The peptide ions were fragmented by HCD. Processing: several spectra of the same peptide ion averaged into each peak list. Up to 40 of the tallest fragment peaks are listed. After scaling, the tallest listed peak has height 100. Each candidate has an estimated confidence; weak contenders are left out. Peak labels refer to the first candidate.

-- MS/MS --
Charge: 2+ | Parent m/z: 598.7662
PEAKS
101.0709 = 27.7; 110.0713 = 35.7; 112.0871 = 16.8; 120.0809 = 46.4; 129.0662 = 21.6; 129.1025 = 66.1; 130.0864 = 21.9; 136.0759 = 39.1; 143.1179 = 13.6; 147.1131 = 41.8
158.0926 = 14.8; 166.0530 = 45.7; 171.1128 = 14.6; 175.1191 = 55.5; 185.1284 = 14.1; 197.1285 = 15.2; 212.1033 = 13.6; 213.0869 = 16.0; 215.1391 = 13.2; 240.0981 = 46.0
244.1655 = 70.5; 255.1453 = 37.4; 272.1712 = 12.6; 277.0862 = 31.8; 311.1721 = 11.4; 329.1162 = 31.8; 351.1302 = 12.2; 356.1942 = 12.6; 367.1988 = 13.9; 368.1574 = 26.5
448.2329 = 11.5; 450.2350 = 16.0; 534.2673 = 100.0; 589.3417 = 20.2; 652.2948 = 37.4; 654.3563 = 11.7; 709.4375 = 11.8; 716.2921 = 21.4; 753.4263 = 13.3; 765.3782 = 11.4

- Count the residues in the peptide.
  A total of 10 residues.

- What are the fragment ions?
  y(1)	147.1131
y(3)	367.1988
y(6)	716.2921
b(2)	240.0981
b(3)	368.1574
y(1)-H2O	129.1025
y(1)-NH3	130.0864
y(4)-CH4SO	450.2350
y(6)-CH4SO	652.2948
y(7)-CH4SO	765.3782
b(3)-NH3	351.1302
a(2)	212.1033
immonium Q	101.0709
immonium Y	136.0759

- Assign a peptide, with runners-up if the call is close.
  Q(-17.03)QQLSDM(+15.99)GYK - almost certain, 99%

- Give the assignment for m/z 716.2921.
  The ion at m/z 716.2921 is y(6), corresponding to the last 6 residues (SDMGYK), charge 1+.

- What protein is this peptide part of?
  Isocitrate lyase (aceA, P0A9G6), residues 337 to 346.

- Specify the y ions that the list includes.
  y1, y3 and y6.